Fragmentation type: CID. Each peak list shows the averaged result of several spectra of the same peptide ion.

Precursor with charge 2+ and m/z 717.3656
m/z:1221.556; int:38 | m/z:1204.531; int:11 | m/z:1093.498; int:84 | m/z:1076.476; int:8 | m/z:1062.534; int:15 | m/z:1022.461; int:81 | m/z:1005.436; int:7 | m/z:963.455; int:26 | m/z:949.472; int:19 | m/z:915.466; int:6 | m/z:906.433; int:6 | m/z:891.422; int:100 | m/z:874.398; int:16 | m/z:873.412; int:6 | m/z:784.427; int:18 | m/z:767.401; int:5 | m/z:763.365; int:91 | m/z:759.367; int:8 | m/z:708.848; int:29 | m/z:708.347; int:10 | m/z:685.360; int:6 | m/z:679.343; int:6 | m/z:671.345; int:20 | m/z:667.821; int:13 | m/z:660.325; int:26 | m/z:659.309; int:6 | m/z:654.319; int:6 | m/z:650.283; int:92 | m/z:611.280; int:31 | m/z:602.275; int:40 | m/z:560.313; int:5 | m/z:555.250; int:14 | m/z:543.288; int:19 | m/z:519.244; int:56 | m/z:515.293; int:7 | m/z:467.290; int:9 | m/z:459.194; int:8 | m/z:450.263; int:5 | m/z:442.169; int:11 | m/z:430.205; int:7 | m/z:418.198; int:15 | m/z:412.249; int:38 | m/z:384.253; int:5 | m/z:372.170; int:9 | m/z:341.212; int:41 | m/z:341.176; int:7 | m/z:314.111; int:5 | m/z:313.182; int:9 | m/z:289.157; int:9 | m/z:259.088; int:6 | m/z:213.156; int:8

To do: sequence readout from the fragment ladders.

Neutral precursor mass: 1432.717 Da, from m/z 717.3656 at charge 2+.

The y ions, taken from the C-terminus, build up from water plus a proton (19.018):
y2 289.157: +270.139 = possibly N + R
y3 418.198: +129.041 = E
y4 519.244: +101.046 = T
y5 650.283: +131.039 = M
y6 763.365: +113.082 = L/I
y7 891.422: +128.057 = Q
y8 1022.461: +131.039 = M
y9 1093.498: +71.037 = A
y10 1221.556: +128.058 = Q
How far from the last y ion to MH+? 212.17 = possibly L/I + V

b ladder from the N-terminus, baseline proton = 1.007:
b2 213.156: +212.149 = possibly L/I + V
b3 341.212: +128.056 = Q
b4 412.249: +71.037 = A
b5 543.288: +131.039 = M
b6 671.345: +128.057 = Q
b7 784.427: +113.082 = L/I
b8 915.466: +131.039 = M

Combined: [212.149 Da]QAMQLMTE[270.139 Da]. These steps give only the mass of each gap. Each L may be isoleucine.

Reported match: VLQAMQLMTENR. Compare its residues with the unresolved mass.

212.149 = VL (calculated 212.152)
270.139 = NR (calculated 270.144)
Whole peptide: calculated 1432.717 Da, measured 1432.717.

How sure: 0.99
Matched peaks:
| m/z | ion |
|---|---|
| 213.156 | b2 |
| 289.157 | y2 |
| 313.182 | internal-LQA |
| 341.212 | b3 |
| 384.253 | a4 |
| 412.249 | b4 |
| 418.198 | y3 |
| 459.194 | internal-QAMQ |
| 515.293 | a5 |
| 519.244 | y4 |
| 543.288 | b5 |
| 602.275 | y10-H2O++ |
| 611.280 | y10++ |
| 650.283 | y5 |
| 654.319 | b6-NH3 |
| 659.309 | y11-NH3++ |
| 667.821 | y11++ |
| 671.345 | b6 |
| 708.347 | precursor-H2O++ |
| 708.848 | precursor-NH3++ |
| 763.365 | y6 |
| 767.401 | b7-NH3 |
| 784.427 | b7 |
| 873.412 | y7-H2O |
| 874.398 | y7-NH3 |
| 891.422 | y7 |
| 915.466 | b8 |
| 1005.436 | y8-NH3 |
| 1022.461 | y8 |
| 1076.476 | y9-NH3 |
| 1093.498 | y9 |
| 1204.531 | y10-NH3 |
| 1221.556 | y10 |